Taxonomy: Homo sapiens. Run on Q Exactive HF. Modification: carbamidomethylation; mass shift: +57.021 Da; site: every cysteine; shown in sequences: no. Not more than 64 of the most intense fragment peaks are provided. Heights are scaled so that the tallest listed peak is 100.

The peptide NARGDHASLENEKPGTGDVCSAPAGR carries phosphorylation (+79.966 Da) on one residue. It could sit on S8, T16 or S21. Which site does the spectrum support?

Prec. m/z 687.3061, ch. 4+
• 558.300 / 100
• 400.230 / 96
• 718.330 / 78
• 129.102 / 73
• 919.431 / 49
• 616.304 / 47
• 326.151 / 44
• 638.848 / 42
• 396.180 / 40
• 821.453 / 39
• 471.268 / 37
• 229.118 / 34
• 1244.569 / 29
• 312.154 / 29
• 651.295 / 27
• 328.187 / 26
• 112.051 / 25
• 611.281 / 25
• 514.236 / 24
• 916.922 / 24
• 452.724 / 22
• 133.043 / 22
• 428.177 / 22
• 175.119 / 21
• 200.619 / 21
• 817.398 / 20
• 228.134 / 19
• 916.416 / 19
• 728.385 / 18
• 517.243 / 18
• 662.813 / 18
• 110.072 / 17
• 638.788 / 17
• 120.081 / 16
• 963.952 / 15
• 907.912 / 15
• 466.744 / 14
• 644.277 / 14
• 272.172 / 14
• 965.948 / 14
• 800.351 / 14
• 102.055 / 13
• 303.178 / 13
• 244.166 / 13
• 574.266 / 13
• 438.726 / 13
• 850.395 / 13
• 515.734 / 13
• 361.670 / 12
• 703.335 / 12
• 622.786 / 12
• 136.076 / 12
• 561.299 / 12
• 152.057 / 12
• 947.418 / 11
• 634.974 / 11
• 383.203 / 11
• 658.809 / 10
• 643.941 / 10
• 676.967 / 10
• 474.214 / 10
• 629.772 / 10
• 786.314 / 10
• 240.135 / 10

The observation of y13(2+) at 622.786 and y13 at 1244.569 is consistent with S8 and inconsistent with T16. Fits S8, not S21: y6 at 558.300, y8 at 817.398 and y13 at 1244.569. Assigned site S8: NARGDHAS(ph)LENEKPGTGDVCSAPAGR.

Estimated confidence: firm, 99%
Marked peaks:
102.055 immonium E
110.072 immonium H
133.043 immonium C(cam)
175.119 y1
200.619 y4(2+)
240.135 APA internal
303.178 y3
326.151 b6(2+)
361.670 b7(2+)
383.203 y4-NH3
396.180 b8-H3PO4(2+)
400.230 y4
428.177 PGTGD internal
452.724 b9-H3PO4(2+)
471.268 y5
514.236 b5
517.243 b10-H3PO4(2+)
558.300 y6
574.266 y12(2+)
622.786 y13(2+)
638.788 b12-H3PO4(2+)
643.941 b18(3+)
644.277 b18(3+) M+1
651.295 b6
662.813 precursor-H3PO4(4+)
676.967 b19(3+)
718.330 y7
800.351 b14(2+)
817.398 y8
916.416 b18-H3PO4(2+)
916.922 b18-H3PO4(2+) M+1
963.952 y19-H3PO4(2+)
965.948 b19-H3PO4(2+)
1244.569 y13